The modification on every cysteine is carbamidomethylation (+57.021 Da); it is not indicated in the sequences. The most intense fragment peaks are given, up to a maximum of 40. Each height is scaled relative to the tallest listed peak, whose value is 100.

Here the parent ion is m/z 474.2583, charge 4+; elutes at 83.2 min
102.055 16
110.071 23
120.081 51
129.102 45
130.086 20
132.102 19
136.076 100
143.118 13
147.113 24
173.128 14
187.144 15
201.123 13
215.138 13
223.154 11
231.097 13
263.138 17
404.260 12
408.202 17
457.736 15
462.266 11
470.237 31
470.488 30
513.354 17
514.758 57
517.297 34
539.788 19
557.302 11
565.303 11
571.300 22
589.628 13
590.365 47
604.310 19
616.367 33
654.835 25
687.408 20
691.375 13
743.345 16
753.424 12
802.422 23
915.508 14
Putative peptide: HIAMHPQVNIYSVTRK, highly likely
Modifications: none
Chemical formula: C84H136N26O22S
Calculated monoisotopic mass: 1893.0043 Da
Precursor error: -0.1 ppm
Matched intensity: 44%
Bonds covered: 7 of 15
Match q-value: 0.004
From protein: Fascin (FSCN1, Q16658)
Measured neutral mass: 1893.004 Da
Cleavage: one end was not made by the enzyme
Order taken from the database: H1-Q7, S12-V13, T14-R15
Ion assignments: 147.113: y1 | 404.260: y3 | 590.365: y5 | 753.424: y6 | 408.202: b7^2 | 457.736: b8^2 | 514.758: b9^2 | 571.300: b10^2 | 129.102: y1-H2O | 130.086: y1-NH3 | 223.154: a2 | 110.071: imm. H | 136.076: imm. Y

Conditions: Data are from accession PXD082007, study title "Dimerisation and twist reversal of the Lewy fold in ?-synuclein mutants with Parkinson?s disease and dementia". The sample derives from Homo sapiens. Sample details: material: brain; extract: sarkosyl-insoluble fraction; method: label-free LC-MS/MS, Q Exactive Plus. The digestion used trypsin. Precursors were fragmented using HCD.